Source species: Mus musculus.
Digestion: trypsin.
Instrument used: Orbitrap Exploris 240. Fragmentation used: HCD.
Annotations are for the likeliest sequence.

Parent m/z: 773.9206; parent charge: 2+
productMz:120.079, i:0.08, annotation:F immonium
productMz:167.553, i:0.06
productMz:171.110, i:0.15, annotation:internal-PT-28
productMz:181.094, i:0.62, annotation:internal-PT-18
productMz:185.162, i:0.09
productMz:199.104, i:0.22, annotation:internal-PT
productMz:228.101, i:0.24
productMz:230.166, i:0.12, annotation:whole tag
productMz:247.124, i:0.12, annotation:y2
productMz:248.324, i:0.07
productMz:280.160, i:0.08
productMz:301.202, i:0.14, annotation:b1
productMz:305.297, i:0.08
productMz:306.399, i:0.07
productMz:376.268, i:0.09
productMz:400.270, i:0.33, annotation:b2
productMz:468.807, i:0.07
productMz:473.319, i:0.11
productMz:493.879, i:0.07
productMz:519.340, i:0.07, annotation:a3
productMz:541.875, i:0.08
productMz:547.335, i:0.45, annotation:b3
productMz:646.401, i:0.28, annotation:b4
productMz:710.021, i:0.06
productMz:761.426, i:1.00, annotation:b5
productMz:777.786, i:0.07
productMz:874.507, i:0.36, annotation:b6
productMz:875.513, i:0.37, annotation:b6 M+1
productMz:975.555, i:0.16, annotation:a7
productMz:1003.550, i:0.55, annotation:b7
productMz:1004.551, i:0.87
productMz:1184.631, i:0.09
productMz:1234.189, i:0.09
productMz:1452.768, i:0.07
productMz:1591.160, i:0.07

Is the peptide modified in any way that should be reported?
Yes, the peptide carries a TMT 6/10/11-plex tag on the N-terminus.

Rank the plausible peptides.
- (tmt)-AVFVDLEPTVID - 99%